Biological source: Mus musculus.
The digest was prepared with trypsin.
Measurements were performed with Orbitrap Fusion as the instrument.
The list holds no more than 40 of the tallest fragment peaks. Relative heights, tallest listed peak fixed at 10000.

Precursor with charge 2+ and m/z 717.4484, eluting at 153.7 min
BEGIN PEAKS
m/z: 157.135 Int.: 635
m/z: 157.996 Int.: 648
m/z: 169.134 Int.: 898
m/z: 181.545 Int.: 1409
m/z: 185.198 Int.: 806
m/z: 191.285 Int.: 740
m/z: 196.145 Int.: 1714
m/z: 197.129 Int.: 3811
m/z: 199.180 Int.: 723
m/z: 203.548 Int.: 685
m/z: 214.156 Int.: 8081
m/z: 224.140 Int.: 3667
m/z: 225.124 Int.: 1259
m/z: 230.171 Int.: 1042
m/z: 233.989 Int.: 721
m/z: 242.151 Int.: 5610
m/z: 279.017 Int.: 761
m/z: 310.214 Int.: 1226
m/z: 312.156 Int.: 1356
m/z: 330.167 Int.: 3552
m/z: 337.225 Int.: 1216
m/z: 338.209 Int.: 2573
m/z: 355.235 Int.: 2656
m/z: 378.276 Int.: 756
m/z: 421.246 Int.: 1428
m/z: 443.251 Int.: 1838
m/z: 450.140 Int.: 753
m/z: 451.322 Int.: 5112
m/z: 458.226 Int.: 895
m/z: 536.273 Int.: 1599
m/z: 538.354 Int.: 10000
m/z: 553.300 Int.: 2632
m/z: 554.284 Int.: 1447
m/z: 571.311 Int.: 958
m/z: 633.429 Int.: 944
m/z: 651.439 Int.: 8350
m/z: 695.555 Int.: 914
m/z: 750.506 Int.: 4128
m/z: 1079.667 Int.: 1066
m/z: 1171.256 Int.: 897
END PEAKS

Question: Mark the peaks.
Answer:
a2: 214.156
b2-H2O: 224.140
b2-NH3: 225.124
b2: 242.151
internal-ITD-H2O: 312.156
internal-ITD: 330.167
b3-H2O: 337.225
b3-NH3: 338.209
b3: 355.235
internal-LITD: 443.251
y1: 451.322
y2: 538.354
b5-H2O: 553.300
b5-NH3: 554.284
b5: 571.311
y3-H2O: 633.429
y3: 651.439
y4: 750.506
y7: 1079.667

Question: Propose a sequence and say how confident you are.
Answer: QLITDLVISK[TMTpro]
Match probability: 99%

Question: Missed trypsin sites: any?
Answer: No site was missed.